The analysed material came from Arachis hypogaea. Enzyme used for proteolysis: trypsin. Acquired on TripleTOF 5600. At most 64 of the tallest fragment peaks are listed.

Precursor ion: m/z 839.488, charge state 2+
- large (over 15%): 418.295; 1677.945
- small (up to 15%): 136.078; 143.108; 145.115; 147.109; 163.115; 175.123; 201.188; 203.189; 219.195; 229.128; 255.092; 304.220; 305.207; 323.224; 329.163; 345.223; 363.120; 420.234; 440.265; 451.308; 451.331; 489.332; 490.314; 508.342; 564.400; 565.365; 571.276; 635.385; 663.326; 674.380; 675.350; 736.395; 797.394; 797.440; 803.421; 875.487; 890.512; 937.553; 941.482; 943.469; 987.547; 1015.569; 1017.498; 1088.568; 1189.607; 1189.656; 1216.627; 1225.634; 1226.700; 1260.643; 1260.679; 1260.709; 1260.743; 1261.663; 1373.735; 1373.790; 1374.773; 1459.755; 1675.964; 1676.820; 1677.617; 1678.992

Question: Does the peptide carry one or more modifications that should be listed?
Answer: Yes: an iTRAQ 8-plex tag on the N-terminus.

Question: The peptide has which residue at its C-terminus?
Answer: Arginine [R].

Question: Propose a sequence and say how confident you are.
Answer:
1. (+304.21)-IATTALEITDVAR [almost certain, 99%]

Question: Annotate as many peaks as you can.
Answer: 229.128 = y2-17 | 345.223 = y3 | 418.295 = b1 | 489.332 = b2 | 674.380 = y6 | 803.421 = y7 | 987.547 = y9 | 1260.679 = y12

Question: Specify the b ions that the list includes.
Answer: b1 and b2.

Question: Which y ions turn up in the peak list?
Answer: y3, y6, y7, y9 and y12.